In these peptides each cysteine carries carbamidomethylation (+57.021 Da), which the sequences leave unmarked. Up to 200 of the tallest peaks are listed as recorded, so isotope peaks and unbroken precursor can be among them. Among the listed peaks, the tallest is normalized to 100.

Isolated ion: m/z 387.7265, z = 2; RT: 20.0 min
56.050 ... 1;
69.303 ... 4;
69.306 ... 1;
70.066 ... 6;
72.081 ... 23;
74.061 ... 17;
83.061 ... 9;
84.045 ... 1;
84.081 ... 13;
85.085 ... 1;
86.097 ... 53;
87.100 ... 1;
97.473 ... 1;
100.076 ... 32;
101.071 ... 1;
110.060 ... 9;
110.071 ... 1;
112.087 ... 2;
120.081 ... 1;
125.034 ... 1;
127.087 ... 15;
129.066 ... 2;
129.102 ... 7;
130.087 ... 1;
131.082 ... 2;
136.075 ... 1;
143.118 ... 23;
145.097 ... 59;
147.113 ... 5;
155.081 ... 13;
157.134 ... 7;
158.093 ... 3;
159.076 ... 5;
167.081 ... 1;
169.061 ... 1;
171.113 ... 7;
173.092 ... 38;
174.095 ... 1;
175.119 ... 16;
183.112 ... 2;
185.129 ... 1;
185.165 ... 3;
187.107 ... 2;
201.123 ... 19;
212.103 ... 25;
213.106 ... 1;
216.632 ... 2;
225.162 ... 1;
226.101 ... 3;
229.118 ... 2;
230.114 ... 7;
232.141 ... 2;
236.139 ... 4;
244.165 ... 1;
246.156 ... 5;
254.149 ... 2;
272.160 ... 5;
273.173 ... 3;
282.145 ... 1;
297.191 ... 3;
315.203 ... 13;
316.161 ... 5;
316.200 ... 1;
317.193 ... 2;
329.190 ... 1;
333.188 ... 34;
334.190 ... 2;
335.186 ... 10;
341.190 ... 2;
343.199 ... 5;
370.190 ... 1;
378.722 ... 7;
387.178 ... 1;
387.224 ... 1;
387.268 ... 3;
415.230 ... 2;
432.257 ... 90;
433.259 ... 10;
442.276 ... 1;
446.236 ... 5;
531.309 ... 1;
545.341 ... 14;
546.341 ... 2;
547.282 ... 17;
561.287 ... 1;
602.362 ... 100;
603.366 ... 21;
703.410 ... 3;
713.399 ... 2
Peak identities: y1 +R = 175.12, y2 +A = 246.16, y3 +S = 333.19, y4 +V = 432.26, y4^2+ = 216.63, y5 +I = 545.34, y5^2+ = 273.17, y6 +G = 602.36, y7 +T = 703.41, b2 +AT = 173.09, b3 +G = 230.11, b4 +I = 343.20, y1-NH3 = 158.09, y3-NH3 = 316.16, y4-NH3 = 415.23, b2-H2O = 155.08, b3-H2O = 212.10, a2 = 145.10, a4 = 315.20, prec-H2O^2+ = 378.72, internal-TG-CO = 131.08, internal-GI-CO = 143.12, internal-TG = 159.08, internal-GI = 171.11, internal-VS = 187.11, internal-TGI-H2O = 254.15, internal-TGI = 272.16, immonium V = 72.08, immonium T = 74.06, immonium L/I = 86.10, immonium R-NH3 = 112.09, immonium L/I iso1 = 87.10, b2 iso1 = 174.10, b3-H2O iso1 = 213.11, y3 iso1 = 334.19, y4 iso1 = 433.26, y5 iso1 = 546.34, y6 iso1 = 603.37
Top hit: ATGIVSAR
Match confidence: very high, 99%
Modified residues: none | Monoisotopic mass: 773.4396 Da | Error: -1.4 ppm | Explained intensity: 74% | Bond coverage: 7 of 7 | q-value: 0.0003 | Observed mass: 773.438 Da | Order not fixed by the main ion series: none

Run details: The sample was taken from Methylocystis hydrogenophila. enzyme=trypsin. The peptides were measured on Q Exactive.